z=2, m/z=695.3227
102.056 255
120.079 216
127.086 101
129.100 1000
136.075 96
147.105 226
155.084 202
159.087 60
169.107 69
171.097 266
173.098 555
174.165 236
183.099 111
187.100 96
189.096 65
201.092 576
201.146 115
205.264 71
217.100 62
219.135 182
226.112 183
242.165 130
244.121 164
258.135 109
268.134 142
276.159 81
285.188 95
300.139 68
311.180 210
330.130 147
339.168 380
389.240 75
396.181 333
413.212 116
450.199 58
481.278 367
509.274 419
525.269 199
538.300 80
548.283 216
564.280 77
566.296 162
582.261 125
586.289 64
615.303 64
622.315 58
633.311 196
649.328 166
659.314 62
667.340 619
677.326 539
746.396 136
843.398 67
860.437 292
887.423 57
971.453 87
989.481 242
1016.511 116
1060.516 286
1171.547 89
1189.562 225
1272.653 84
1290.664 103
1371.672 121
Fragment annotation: {"y2 +EK": 276.159, "y3 +I": 389.240, "y5 +ED": 633.311, "y6 +L": 746.396, "y7 +N": 860.437, "y8 +E": 989.481, "y9 +A": 1060.516, "y10 +E": 1189.562, "b3 +AEE": 330.130, "y5-H2O": 615.303, "y10-H2O": 1171.547, "imm. E": 102.056}
ID: AEEAENLEDIEK, probability 99%
PTMs: none; Formula: C57H92N14O26; Calculated monoisotopic mass: 1388.6307 Da; Error: +0.1 ppm

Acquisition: The proteins had been digested by trypsin.